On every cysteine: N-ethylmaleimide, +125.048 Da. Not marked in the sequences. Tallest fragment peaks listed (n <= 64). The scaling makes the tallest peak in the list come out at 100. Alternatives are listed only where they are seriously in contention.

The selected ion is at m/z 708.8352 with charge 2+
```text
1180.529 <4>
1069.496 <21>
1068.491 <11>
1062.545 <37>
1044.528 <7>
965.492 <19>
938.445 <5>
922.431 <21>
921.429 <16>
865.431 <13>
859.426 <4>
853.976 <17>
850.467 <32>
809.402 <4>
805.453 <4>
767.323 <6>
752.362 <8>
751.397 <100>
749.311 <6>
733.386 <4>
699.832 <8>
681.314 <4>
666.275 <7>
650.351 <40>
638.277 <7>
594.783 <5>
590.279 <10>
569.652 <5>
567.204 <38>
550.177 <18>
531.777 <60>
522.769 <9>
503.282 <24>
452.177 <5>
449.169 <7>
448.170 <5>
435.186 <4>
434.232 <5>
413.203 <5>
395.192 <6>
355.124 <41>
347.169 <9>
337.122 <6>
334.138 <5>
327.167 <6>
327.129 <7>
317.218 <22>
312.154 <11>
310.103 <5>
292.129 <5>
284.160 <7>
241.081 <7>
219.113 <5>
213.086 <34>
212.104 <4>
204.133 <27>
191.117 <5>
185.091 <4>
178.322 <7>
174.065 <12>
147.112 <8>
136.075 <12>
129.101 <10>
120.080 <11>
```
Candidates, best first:
1. (pyro)-EENPDVTFGEIGK	leaning, 75%
Neutral mass: 1415.656 Da
Explained peaks:
imm(F) 120.080
y(1)-H2O+ 129.101
y(1)+ 147.112
y(2)+ 204.133
internal NP 212.104
a(2)+ 213.086
b(2)+ 241.081
internal PDV 312.154
y(3)+ 317.218
a(3)+ 327.129
internal FGE 334.138
b(3)+ 355.124
internal PDVT 413.203
internal TFGE 435.186
b(4)+ 452.177
y(5)+ 503.282
y(10)-H2O++ 522.769
y(10)++ 531.777
b(5)-NH3+ 550.177
b(5)+ 567.204
a(6)+ 638.277
y(6)+ 650.351
b(6)+ 666.275
precursor-H2O++ 699.832
y(7)-H2O+ 733.386
b(7)-H2O+ 749.311
y(7)+ 751.397
b(7)+ 767.323
y(8)+ 850.467
y(9)+ 965.492
y(10)-H2O+ 1044.528
y(10)+ 1062.545

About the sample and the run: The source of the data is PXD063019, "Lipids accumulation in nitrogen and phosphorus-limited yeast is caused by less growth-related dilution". The study covers Yarrowia lipolytica and Rhodotorula toruloides. Recorded for this sample: strain: IFO0880; material: cells; method: label-free data-dependent acquisition, Orbitrap Fusion Lumos. The peptides result from digestion with trypsin. MS/MS fragmentation: HCD.